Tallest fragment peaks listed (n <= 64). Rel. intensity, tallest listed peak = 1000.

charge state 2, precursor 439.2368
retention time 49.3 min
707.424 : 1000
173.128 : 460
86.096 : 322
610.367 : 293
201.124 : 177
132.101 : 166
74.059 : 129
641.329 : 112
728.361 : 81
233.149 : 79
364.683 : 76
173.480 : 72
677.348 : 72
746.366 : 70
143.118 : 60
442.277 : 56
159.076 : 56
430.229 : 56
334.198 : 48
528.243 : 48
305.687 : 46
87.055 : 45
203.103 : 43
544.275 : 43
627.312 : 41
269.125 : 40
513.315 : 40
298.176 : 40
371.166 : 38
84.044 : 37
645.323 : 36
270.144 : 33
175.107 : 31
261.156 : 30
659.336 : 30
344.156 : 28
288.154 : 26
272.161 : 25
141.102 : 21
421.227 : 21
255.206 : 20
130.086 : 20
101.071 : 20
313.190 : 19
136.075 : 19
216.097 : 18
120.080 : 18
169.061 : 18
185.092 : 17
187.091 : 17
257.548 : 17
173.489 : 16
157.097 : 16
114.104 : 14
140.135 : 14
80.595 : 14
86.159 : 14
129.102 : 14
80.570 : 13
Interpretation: SLSAGQTTL
Match confidence: 98%
Calculated mass: 876.4553 Da; Mass error: +4.3 ppm; Share of listed intensity explained: 45%; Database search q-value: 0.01; From protein: Mini-chromosome maintenance complex-binding protein (MCMBP, Q9BTE3)
Peak assignments:
| m/z | ion |
|---|---|
| 132.101 | y1 +L |
| 233.149 | y2 +T |
| 334.198 | y3 +T |
| 677.348 | y7 |
| 201.124 | b2 +SL |
| 288.154 | b3 +S |
| 544.275 | b6 +AGQ |
| 645.323 | b7 +T |
| 746.366 | b8 +T |
| 659.336 | y7-18 |
| 270.144 | b3-18 |
| 627.312 | b7-18 |
| 728.361 | b8-18 |
| 173.128 | a2 |
| 430.229 | precursor-18^2+ |
| 216.097 | internal-SAG |
| 272.161 | internal-LSA |
| 344.156 | internal-SAGQ |
| 74.059 | imm T |
| 84.044 | imm Q-17 |
| 86.096 | imm L/I |
| 101.071 | imm Q |

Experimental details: The sample material stems from Homo sapiens. The sample: run type: fraction series; strain: SK-N-MC expressing HLA-A*02:01; material: cells; health: Ewing sarcoma; treatment: untreated; extract: HLA class I peptides (bb7.2 immunoprecipitation); fraction: 4. The peptides were measured without protease digestion. The spectra were recorded on Orbitrap Fusion.